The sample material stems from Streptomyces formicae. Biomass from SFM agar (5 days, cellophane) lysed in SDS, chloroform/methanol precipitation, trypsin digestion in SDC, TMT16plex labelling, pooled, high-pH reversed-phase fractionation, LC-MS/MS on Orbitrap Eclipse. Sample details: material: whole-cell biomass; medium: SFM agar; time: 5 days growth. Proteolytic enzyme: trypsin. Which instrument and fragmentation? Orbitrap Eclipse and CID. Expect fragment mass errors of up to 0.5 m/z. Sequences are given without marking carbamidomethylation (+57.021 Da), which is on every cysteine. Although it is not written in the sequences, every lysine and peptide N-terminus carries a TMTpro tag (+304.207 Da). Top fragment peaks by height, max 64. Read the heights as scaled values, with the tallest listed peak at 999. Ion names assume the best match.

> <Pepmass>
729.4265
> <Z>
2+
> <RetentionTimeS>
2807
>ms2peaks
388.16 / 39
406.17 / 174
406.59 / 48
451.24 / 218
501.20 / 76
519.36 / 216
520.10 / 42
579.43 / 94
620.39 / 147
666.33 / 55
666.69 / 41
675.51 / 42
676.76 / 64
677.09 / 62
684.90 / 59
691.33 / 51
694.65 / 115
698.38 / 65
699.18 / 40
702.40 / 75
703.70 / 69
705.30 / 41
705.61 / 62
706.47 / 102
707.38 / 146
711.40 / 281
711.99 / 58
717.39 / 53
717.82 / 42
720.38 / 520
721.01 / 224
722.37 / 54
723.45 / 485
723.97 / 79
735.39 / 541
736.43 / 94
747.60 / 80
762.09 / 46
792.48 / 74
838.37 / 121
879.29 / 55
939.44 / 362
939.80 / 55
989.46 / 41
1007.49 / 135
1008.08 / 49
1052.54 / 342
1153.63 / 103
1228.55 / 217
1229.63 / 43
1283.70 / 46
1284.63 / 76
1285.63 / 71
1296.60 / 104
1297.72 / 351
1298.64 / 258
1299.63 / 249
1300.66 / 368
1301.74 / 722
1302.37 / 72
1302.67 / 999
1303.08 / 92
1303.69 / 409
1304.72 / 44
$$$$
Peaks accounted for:
* 735.39 = b4
* 720.38 = p-H2O++
* 723.45 = y4
* 939.44 = y6
* 1052.54 = y7
* 451.24 = y1
* 519.36 = b2
* 406.17 = b1
* 620.39 = b3
* 707.38 = a4
* 1007.49 = b7
* 838.37 = y5
* 579.43 = y2
* 736.43 = b4 13C
* 501.20 = b2-H2O
* 792.48 = b5
* 879.29 = b6
* 666.33 = y3
* 717.39 = b4-H2O
* 705.30 = y4-H2O
* 989.46 = b7-H2O
Leading candidate: TITDGSQK (confident, 99%)
Formula: C50[13C]14H110N12[15N]4O21
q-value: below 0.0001
Protein match: Adenosylhomocysteinase (ahcY, A0A291Q9P7)
Location: 186-193
Organism: Streptomyces formicae
Observed mass: 1456.838 Da